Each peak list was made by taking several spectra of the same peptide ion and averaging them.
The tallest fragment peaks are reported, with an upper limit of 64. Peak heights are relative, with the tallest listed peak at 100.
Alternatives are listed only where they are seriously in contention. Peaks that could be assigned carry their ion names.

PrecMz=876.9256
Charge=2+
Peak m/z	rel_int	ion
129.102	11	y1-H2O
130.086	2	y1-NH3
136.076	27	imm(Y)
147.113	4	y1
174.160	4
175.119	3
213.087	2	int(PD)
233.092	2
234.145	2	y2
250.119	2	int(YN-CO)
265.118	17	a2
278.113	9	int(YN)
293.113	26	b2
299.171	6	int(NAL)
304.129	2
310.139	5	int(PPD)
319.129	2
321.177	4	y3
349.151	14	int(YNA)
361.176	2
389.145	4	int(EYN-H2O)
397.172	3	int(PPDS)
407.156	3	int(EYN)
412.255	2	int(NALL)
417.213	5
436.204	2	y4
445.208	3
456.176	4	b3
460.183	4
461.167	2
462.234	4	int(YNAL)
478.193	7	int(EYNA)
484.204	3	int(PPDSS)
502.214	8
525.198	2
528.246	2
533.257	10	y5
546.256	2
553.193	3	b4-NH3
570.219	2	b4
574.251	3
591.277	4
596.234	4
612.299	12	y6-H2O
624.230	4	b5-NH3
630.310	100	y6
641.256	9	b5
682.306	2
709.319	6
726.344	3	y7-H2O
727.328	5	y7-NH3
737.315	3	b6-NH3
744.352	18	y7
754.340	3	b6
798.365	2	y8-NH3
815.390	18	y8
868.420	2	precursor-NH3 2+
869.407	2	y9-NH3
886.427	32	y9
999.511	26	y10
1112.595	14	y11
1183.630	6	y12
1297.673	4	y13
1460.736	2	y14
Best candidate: YEYNALLAANPPDSSK [99%]
Mods: none
Monoisotopic mass: 1751.8366 Da
Share of listed intensity explained: 88%
Cleavages seen: 14 of 15
Organism: Escherichia coli

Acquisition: Source species: Escherichia coli. Peptides were fragmented with HCD.